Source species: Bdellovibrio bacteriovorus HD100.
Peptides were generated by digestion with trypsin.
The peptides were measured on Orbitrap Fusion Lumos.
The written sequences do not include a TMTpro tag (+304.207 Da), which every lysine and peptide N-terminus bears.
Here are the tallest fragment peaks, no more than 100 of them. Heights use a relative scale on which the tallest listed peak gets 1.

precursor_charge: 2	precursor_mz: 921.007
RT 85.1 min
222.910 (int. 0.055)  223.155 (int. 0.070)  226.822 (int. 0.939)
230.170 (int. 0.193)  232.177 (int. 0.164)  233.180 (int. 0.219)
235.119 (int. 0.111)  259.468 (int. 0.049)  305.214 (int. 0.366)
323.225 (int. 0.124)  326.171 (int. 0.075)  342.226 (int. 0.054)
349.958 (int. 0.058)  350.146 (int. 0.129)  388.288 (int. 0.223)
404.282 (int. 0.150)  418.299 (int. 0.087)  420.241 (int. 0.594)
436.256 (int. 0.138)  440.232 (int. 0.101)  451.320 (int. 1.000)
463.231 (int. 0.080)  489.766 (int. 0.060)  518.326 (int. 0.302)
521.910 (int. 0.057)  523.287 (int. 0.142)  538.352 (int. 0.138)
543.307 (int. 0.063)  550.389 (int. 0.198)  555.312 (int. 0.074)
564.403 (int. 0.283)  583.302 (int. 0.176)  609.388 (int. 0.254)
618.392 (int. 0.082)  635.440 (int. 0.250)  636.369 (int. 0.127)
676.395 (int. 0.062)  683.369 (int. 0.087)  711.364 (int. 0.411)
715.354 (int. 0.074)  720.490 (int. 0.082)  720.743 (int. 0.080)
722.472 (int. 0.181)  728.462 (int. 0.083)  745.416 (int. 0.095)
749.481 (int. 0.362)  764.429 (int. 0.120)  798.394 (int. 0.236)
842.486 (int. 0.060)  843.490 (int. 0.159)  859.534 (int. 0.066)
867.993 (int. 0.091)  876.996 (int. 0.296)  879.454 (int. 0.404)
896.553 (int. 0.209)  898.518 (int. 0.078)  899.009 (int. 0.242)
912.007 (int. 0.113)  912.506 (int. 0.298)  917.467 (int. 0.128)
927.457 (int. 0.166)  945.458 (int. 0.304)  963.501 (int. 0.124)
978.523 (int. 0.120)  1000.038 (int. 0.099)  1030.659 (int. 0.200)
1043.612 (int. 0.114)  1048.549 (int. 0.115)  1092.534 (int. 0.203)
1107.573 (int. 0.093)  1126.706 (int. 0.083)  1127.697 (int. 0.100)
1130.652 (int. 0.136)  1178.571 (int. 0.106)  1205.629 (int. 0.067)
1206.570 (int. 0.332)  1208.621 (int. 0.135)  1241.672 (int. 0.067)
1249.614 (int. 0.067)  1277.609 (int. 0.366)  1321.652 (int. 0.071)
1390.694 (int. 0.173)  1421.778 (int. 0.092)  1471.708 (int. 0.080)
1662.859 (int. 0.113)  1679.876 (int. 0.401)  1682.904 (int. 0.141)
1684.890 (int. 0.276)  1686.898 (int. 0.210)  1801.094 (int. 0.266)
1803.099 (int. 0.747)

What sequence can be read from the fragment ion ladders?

The precursor is at m/z 921.007, its charge is 2+, and its neutral mass is 1839.999 Da.

Here is the y series, read from the C-terminus and starting from water plus a proton (19.018):
y1 451.320: +432.302 = K(+304.21)
y2 564.403: +113.083 = L/I
y3 635.440: +71.037 = A
y4 749.481: +114.041 = N
y5 896.553: +147.072 = F
y6 1043.612: +147.059 = F
y7 1130.652: +87.040 = S
y9 1421.778: +291.126 = possibly Q + Y (order not shown)
MH+ exceeds the last y ion by 419.23, corresponding to D with the terminal +304.21

b ladder (N-terminus first), start = proton (1.007):
b1 420.241: +419.234 = D with the terminal +304.21
b2 583.302: +163.061 = Y
b3 711.364: +128.062 = Q
b4 798.394: +87.030 = S
b5 945.458: +147.064 = F
b6 1092.534: +147.076 = F
b7 1206.570: +114.036 = N
b8 1277.609: +71.039 = A
b9 1390.694: +113.085 = L/I
Subtracting water and the last b ion from MH+: 432.30 = K(+304.21)

Calculated mass 1840.002 Da; matched peptide DYQSFFNALK. Telling L from I takes more than these masses.

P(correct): 99%
Matched peaks: y1+ (451.320) | y2+ (564.403) | y3+ (635.440) | y4+ (749.481) | y5+ (896.553) | y6+ (1043.612) | y7+ (1130.652) | y9+ (1421.778) | b1+ (420.241) | b2+ (583.302) | b3+ (711.364) | b4+ (798.394) | b5+ (945.458) | b6+ (1092.534) | b7+ (1206.570) | b8+ (1277.609) | b9+ (1390.694) | y8-NH3+ (1241.672) | b5-H2O+ (927.457) | a2+ (555.312) | a3+ (683.369) | a5+ (917.467) | a7+ (1178.571) | a8+ (1249.614) | precursor-H2O++ (912.007) | precursor-NH3++ (912.506) | cleaved tag (305.214)
Probable second peptide in the scan: MSLQDVETMMPHDLVNAKPVNAVVK, charge 4, m/z 920.51; its peaks: b2+ (523.287) | y2+ (550.389) | b3+ (636.369) | y4+ (720.490) | b4+ (764.429) | b5+ (879.454) | b6+ (978.523) | y7+ (1030.659)